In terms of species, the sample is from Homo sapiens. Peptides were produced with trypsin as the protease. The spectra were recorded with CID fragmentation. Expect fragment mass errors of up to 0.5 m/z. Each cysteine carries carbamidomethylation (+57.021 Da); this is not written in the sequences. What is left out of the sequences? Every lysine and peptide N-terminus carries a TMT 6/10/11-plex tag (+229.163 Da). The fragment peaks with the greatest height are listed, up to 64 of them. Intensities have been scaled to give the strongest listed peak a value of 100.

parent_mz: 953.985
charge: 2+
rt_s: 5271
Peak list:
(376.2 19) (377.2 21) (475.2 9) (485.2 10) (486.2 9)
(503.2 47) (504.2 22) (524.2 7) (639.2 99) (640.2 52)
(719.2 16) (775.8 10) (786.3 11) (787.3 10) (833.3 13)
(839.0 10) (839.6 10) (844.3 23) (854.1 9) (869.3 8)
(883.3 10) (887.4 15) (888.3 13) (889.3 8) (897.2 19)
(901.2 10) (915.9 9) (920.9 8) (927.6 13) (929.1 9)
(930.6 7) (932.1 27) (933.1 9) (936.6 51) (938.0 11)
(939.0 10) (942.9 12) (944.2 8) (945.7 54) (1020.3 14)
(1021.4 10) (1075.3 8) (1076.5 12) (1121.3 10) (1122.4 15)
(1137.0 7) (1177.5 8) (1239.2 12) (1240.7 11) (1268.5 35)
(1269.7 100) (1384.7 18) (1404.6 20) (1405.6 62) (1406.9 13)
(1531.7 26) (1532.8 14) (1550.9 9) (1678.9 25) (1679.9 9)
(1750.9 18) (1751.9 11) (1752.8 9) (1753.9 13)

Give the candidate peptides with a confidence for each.
1) FFDFTGMTLDQSLR: firm

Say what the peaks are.
b3 639.2; b3 13C 640.2; y4 503.2; y11 1268.5; b1 377.2; b10 1404.6; b5 887.4; b4 786.3; y4-18 485.2; b7 1075.3; b5-18 869.3; b6 944.2; b2 524.2

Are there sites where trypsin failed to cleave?
Missed sites: 0.

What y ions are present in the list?
y4 and y11.

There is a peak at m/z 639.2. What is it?
mz=639.2; ion=b3; description=the first 3 residues (FFD), charge 1+

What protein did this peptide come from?
PH and SEC7 domain-containing protein 3 (PSD3, Q9NYI0), residues 624 to 637.